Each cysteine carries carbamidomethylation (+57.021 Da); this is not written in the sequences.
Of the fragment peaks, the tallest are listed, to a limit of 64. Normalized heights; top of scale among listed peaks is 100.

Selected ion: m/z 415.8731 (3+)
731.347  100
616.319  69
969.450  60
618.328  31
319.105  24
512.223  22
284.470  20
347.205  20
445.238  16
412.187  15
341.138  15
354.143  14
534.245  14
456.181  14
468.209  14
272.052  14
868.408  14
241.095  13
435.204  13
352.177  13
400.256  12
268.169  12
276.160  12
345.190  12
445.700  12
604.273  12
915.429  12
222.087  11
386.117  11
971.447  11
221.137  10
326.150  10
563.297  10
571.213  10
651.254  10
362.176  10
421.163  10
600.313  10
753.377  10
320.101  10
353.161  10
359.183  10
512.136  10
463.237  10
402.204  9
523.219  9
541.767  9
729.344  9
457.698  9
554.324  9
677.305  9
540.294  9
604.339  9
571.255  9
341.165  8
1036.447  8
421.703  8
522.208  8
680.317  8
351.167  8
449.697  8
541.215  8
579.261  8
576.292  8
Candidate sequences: {"VITHDWM[Oxidation]ATR": "60%"}
Peaks accounted for: 347.205: y3, 457.698: y7-H2O++, 616.319: y5-CH4SO, 680.317: y5, 731.347: y6-CH4SO, 868.408: y7-CH4SO, 969.450: y8-CH4SO

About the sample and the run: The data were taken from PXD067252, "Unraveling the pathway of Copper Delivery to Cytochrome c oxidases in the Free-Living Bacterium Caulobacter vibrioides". Species sampled: Caulobacter vibrioides NA1000. Experimental condition: strain: NA1000; material: whole cells. Proteolysis: trypsin. Measurements were performed with timsTOF Pro as the instrument.